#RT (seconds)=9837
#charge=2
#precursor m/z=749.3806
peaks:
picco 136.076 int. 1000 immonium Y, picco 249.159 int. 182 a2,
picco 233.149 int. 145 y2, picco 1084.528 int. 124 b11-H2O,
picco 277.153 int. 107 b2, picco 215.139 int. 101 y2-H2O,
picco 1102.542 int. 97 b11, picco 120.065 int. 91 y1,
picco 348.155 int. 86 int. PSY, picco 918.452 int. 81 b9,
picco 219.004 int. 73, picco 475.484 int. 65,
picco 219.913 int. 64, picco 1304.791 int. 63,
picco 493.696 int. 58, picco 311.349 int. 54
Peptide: YLGPLSGETPSYLT
Confidence: very likely
Other contenders: none found
PTMs: none; Monoisotopic mass: 1496.7399 Da; Precursor mass error: +4.5 ppm; Share of listed intensity explained: 84%; Backbone bonds with an ion: 5 of 13; Organism: Physcomitrium patens; Neutral mass: 1496.747 Da; Specificity: one end was not made by the enzyme; Order not fixed by the main ion series: Y1-L2, G3-T9, P10-S11

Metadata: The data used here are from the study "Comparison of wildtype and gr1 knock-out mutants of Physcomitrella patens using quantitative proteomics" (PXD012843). Taxon: Physcomitrium patens. Conditions of this sample: material: protonema; treatment: low light; mixed genotypes: wild type background (plastid roGFP2 sensor line) and gr1 knockout. Protein digestion was performed with trypsin. Instrument: Q Exactive (fragmentation by HCD).